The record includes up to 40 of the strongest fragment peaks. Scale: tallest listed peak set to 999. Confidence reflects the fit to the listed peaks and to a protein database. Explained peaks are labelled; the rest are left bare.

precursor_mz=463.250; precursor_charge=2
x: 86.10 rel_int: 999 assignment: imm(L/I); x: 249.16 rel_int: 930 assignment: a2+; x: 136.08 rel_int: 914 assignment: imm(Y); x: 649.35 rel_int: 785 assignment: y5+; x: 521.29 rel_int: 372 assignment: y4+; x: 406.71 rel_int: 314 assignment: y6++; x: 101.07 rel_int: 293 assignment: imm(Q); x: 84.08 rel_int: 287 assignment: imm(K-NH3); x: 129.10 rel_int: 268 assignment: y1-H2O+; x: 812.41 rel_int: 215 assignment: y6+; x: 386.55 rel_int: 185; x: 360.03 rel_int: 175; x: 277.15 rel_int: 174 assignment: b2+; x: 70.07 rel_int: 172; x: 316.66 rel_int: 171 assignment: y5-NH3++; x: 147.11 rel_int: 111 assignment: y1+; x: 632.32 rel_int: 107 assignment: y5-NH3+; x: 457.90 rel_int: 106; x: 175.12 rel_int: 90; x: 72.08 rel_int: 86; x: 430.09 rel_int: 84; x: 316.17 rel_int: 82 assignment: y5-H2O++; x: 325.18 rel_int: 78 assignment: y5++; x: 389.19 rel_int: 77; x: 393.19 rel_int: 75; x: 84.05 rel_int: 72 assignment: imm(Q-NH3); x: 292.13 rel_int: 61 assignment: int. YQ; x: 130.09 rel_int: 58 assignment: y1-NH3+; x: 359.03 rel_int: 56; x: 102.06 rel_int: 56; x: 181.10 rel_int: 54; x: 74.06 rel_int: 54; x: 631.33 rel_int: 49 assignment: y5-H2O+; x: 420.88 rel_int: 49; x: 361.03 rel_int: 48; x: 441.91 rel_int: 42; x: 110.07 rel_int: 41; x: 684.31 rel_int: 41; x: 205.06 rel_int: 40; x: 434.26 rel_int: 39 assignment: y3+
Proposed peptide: LYQSMRK
Confidence in the match: firm, 99%
Elemental formula: C40H68N12O11S | Share of listed intensity explained: 81% | Bond coverage: 5 of 6 | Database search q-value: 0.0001 | From protein: Amyloid protein-binding protein 2 (APPBP2, Q92624) | Residues: 438-444 | Protein's organism: Homo sapiens

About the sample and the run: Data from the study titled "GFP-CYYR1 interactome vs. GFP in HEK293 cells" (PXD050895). Organism of origin: Homo sapiens. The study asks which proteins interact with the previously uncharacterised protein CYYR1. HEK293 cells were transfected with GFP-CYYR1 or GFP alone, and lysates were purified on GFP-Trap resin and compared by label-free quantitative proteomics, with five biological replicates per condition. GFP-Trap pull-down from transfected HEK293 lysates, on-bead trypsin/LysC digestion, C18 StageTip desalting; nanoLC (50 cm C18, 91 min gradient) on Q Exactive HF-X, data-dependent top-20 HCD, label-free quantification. Sample conditions: strain: HEK293; material: cell lysate; extract: GFP-Trap affinity pull-down. Enzymatic digestion was performed using trypsin. The mass spectrometer used was Q Exactive HF-X, with HCD as the fragmentation method.